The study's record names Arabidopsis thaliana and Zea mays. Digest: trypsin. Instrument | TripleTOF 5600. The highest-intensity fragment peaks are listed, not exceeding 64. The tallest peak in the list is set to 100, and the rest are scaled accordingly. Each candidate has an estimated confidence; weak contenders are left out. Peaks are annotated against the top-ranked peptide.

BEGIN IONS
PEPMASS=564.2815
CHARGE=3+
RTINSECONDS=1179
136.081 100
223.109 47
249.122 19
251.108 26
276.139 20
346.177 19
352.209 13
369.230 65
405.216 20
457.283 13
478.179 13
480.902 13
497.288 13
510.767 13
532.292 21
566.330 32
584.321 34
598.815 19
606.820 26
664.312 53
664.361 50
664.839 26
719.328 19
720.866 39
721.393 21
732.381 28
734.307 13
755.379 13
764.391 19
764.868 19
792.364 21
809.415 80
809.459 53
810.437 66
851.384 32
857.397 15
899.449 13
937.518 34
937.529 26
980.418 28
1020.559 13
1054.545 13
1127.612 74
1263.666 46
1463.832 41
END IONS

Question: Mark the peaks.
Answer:
136.081,a1
223.109,a2
251.108,b2
276.139,int(M[Oxidation]K)
346.177,b3-H2O
352.209,y3-NH3
369.230,y3
405.216,y7 2+
497.288,y4
566.330,y5-H2O
584.321,y5
606.820,y10 2+
664.312,y11 2+
720.866,y12 2+
732.381,y13-CH4SO 2+
755.379,y13-H2O 2+
764.391,y13 2+
809.415,y7
937.518,y8
1020.559,y9-CH4SO
1263.666,y11-CH4SO

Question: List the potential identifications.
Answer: YSIDQM[Oxidation]KPQSQPPR
Confidence in the match: 99%